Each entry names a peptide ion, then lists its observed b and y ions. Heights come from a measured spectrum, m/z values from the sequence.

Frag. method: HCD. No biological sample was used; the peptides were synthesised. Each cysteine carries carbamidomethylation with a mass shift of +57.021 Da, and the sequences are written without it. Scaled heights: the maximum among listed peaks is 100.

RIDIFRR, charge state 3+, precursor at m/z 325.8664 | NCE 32
166.114 ; intensité 2 y2++
175.119 ; intensité 90 y1
239.648 ; intensité 6 y3++
270.192 ; intensité 18 b2
296.190 ; intensité 58 y4++
331.220 ; intensité 3 y2
353.703 ; intensité 6 y5++
385.219 ; intensité 100 b3
401.240 ; intensité 2 b6++
410.245 ; intensité 32 y6++
478.288 ; intensité 6 y3
498.303 ; intensité 8 b4
645.372 ; intensité 4 b5

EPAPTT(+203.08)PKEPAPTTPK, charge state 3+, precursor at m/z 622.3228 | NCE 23
227.103 ; intensité 3 b2
244.166 ; intensité 17 y2
272.160 ; intensité 5 y5++
298.140 ; intensité 8 b3
356.205 ; intensité 16 y7++
533.301 ; intensité 12 y10++
543.314 ; intensité 100 y5
685.364 ; intensité 20 y11++
711.404 ; intensité 45 y7
735.888 ; intensité 16 y12++
784.414 ; intensité 64 y13++
819.933 ; intensité 39 y14++
1065.594 ; intensité 9 y10

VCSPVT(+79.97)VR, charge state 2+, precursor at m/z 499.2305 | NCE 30
175.119 ; intensité 34 y1
260.106 ; intensité 89 b2
274.187 ; intensité 42 y2
326.165 ; intensité 26 y5++
347.138 ; intensité 20 b3
369.681 ; intensité 5 y6++
449.696 ; intensité 19 y7++
455.201 ; intensité 4 y3
554.270 ; intensité 4 y4
651.323 ; intensité 73 y5
738.355 ; intensité 100 y6
898.385 ; intensité 8 y7

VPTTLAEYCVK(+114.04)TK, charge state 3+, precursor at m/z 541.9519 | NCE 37
147.113 ; intensité 12 y1
197.128 ; intensité 11 b2
248.160 ; intensité 32 y2
295.187 ; intensité 1 y4++
298.176 ; intensité 9 b3
399.224 ; intensité 9 b4
456.734 ; intensité 2 y6++
490.298 ; intensité 100 y3
512.308 ; intensité 15 b5
583.345 ; intensité 21 b6
589.367 ; intensité 68 y4
613.316 ; intensité 28 y9++
712.388 ; intensité 33 b7
714.364 ; intensité 2 y11++
749.397 ; intensité 52 y5
875.451 ; intensité 4 b8
912.461 ; intensité 19 y6
1035.482 ; intensité 2 b9
1041.503 ; intensité 8 y7
1112.541 ; intensité 8 y8
1225.625 ; intensité 2 y9
1326.672 ; intensité 3 y10

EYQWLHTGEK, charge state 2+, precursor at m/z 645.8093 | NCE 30
147.113 ; intensité 18 y1
276.155 ; intensité 3 y2
293.113 ; intensité 12 b2
333.177 ; intensité 17 y3
421.172 ; intensité 22 b3
434.225 ; intensité 47 y4
435.727 ; intensité 7 y7++
499.756 ; intensité 11 y8++
571.283 ; intensité 77 y5
581.288 ; intensité 13 y9++
607.251 ; intensité 8 b4
684.367 ; intensité 68 y6
720.335 ; intensité 3 b5
857.394 ; intensité 5 b6
870.447 ; intensité 100 y7
958.442 ; intensité 2 b7
998.505 ; intensité 34 y8
1015.463 ; intensité 1 b8
1144.506 ; intensité 5 b9
1161.569 ; intensité 1 y9

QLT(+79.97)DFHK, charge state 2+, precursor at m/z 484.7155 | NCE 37
147.113 ; intensité 100 y1
242.150 ; intensité 8 b2
284.172 ; intensité 84 y2
411.663 ; intensité 7 b6++
431.240 ; intensité 80 y3
546.267 ; intensité 50 y4

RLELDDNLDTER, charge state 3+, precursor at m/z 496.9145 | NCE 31
175.119 ; intensité 17 y1
270.192 ; intensité 9 b2
304.162 ; intensité 7 y2
314.177 ; intensité 2 b5++
399.235 ; intensité 41 b3
405.209 ; intensité 67 y3
485.254 ; intensité 2 b8++
512.319 ; intensité 29 b4
520.236 ; intensité 100 y4
627.346 ; intensité 33 b5
633.320 ; intensité 23 y5
742.373 ; intensité 40 b6
747.363 ; intensité 6 y6
856.416 ; intensité 59 b7

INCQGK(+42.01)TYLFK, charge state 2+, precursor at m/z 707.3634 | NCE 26
147.113 ; intensité 18 y1
228.134 ; intensité 35 b2
294.181 ; intensité 41 y2
388.165 ; intensité 22 b3
407.265 ; intensité 19 y3
516.224 ; intensité 9 b4
570.329 ; intensité 18 y4
573.245 ; intensité 2 b5
593.800 ; intensité 90 y9++
650.821 ; intensité 50 y10++
671.376 ; intensité 33 y5
743.350 ; intensité 2 b6
841.482 ; intensité 15 y6
898.503 ; intensité 100 y7
1007.461 ; intensité 7 b8
1026.562 ; intensité 47 y8
1120.546 ; intensité 7 b9
1186.593 ; intensité 78 y9
1267.614 ; intensité 2 b10
1300.635 ; intensité 14 y10